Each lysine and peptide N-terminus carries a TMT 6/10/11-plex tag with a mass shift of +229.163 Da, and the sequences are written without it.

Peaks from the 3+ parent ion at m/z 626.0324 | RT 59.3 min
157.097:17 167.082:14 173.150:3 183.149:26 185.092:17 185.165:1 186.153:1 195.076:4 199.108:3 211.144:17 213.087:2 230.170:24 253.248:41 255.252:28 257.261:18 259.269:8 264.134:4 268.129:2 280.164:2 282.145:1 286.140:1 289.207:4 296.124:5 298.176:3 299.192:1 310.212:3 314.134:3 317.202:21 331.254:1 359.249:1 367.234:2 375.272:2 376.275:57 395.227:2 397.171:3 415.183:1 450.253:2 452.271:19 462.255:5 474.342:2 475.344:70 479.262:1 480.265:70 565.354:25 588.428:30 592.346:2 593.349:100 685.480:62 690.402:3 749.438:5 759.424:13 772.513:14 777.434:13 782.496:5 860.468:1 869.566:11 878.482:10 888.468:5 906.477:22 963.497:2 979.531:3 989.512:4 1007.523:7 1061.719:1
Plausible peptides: {"SYLPSETPSPLVK": "almost certain, 99%"}
Modifications: only the fixed ones | Precursor mass error: -0.3 ppm
Marked peaks:
y(1): 376.275
y(2): 475.344
y(3): 588.428
y(4): 685.480
y(5): 772.513
y(6): 869.566
b(1): 317.202
b(2): 480.265
b(3): 593.349
b(4): 690.402
b(5): 777.434
b(6): 906.477
b(7): 1007.523
y(1)-17: 359.249
b(2)-18: 462.255
b(5)-18: 759.424
b(6)-18: 888.468
b(7)-18: 989.512
a(1): 289.207
a(2): 452.271
a(3): 565.354
a(5): 749.438
a(6): 878.482
a(7): 979.531
internal PS-28: 157.097
internal PS-18: 167.082
internal LP-28: 183.149
internal PS: 185.092
internal TP: 199.108
internal LP: 211.144
internal PSP-18: 264.134
internal TPS-18: 268.129
internal LPS-18: 280.164
internal PSP: 282.145
internal TPS: 286.140
internal PSE-18: 296.124
internal LPS: 298.176
internal PLV: 310.212
internal PSE: 314.134
internal PSPL: 395.227
internal PSET: 415.183
tag ion: 230.170

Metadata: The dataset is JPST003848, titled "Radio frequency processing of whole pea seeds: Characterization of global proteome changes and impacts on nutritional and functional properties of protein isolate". The sample material stems from Lathyrus oleraceus subsp. oleraceus. Sample conditions: material: seed protein isolate. The proteins were cleaved with trypsin. Instrument used: Q Exactive.